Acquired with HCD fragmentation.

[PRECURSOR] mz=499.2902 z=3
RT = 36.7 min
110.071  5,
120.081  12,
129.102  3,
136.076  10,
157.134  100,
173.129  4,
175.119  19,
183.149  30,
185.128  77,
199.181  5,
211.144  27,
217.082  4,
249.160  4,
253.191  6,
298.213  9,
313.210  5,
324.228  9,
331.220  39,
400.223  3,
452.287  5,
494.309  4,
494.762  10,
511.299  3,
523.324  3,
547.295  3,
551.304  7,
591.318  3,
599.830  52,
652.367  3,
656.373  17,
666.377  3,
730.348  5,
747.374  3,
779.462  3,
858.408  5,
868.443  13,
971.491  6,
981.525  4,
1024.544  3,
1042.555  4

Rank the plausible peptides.
1) ALLPLLQAETDRR, confident

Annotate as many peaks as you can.
157.134 -> a2+, 185.128 -> b2+, 599.830 -> y10++, 331.220 -> y2+, 183.149 -> LP-CO internal, 211.144 -> LP internal, 175.119 -> y1+, 656.373 -> y11++, 494.762 -> y8++, 298.213 -> b3+, 324.228 -> LLP internal, 551.304 -> y9++, 971.491 -> y8-NH3+, 452.287 -> PLLQ internal, 858.408 -> y7-NH3+, 730.348 -> y6-NH3+, 313.210 -> y2-H2O+, 217.082 -> TD internal, 547.295 -> y4+, 400.223 -> y10+++, 652.367 -> b12-H2O++, 591.318 -> y10-NH3++, 523.324 -> PLLQA internal, 747.374 -> y6+